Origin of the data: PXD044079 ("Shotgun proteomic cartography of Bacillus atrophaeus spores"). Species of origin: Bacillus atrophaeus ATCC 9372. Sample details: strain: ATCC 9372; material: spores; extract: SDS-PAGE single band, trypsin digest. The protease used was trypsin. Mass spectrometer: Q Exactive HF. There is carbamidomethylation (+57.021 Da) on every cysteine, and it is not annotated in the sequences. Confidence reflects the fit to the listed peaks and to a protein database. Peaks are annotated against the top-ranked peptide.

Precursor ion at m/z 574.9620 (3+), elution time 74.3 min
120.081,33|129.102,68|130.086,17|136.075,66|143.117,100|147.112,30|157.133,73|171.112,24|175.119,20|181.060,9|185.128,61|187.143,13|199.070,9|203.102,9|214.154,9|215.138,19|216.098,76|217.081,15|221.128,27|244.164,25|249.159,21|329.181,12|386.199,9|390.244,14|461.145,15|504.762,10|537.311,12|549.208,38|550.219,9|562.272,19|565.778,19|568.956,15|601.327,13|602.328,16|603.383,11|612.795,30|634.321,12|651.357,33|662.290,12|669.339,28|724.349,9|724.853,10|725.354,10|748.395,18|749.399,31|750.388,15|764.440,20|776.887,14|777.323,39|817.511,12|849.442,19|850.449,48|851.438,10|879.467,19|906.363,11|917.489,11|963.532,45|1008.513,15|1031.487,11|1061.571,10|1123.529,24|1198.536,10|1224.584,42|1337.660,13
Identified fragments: y1 +R (175.119), y3 +SK (390.244), y4 +F (537.311), y5 +N (651.357), y6 +I (764.440), y7 +D (879.467), y8 +E (1008.513), y8++ (504.762), y9 +D (1123.529), y9++ (562.272), y10 +T (1224.584), y10++ (612.795), y11 +I (1337.660), y11++ (669.339), y13++ +SQ (776.887), b2 +GI (171.112), b4 +SQ (386.199), y5-NH3 (634.321), y12-H2O++ (724.349), y12-NH3++ (724.853), a2 (143.117), parent-H2O+++ (568.956), internal ISQ (329.181), immonium F (120.081), y12-NH3++ isotope (725.354)
Proposed peptides:
#1 GISQITDEDINFSKR 99%
Modified residues: none
Theoretical neutral mass: 1721.8584 Da
Precursor mass error: +3.3 ppm
Share of listed intensity explained: 36%
Cleavages seen: 11 of 14
From protein: Homoserine dehydrogenase (BATR1942_13955, A0ABM5M0Z4)
Protein positions: 227-241
Stretches of unproven order: G1-I2, S3-Q4, S13-K14